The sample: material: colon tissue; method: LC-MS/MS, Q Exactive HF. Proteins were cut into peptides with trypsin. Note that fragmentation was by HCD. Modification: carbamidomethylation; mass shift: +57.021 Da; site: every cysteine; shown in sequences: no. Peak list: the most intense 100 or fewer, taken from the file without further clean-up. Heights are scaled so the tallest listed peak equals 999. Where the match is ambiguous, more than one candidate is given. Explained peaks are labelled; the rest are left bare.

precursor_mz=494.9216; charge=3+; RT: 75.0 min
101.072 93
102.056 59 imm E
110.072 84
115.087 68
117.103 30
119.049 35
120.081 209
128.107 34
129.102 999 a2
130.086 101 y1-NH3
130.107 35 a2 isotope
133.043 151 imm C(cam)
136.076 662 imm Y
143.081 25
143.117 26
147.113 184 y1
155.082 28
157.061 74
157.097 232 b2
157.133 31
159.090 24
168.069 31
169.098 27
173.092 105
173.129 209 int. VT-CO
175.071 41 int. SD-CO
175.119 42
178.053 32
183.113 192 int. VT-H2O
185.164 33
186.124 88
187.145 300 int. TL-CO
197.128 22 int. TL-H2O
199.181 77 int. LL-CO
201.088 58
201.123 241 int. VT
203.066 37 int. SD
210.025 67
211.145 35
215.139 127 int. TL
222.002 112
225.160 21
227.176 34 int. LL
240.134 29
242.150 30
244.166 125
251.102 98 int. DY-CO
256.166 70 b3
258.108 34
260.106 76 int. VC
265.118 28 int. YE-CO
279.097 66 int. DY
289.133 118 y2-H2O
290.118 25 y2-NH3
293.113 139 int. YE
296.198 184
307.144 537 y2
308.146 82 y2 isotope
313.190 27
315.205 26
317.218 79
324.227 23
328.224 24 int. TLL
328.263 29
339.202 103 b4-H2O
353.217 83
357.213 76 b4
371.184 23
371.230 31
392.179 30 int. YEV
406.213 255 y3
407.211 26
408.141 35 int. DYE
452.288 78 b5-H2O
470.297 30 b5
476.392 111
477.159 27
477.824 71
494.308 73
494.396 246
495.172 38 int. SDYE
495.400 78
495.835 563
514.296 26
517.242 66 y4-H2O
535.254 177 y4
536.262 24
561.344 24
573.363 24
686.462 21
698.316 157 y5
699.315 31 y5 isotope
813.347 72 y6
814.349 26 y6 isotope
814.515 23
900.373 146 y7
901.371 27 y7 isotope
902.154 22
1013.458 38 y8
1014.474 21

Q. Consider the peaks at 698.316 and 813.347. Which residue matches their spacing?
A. A residue mass of 115.027, that of aspartate (D), matches the observed gap of 115.031.

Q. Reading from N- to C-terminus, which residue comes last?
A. It is lysine (K).

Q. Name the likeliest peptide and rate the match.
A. GVVTLLSDYEVCK
Estimated probability: 99%
Other contenders: n/a

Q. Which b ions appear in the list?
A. b2, b3, b4 and b5.

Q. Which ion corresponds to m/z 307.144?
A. Ion y2 is the peak at m/z 307.144: the last 2 residues (CK), charge 1+.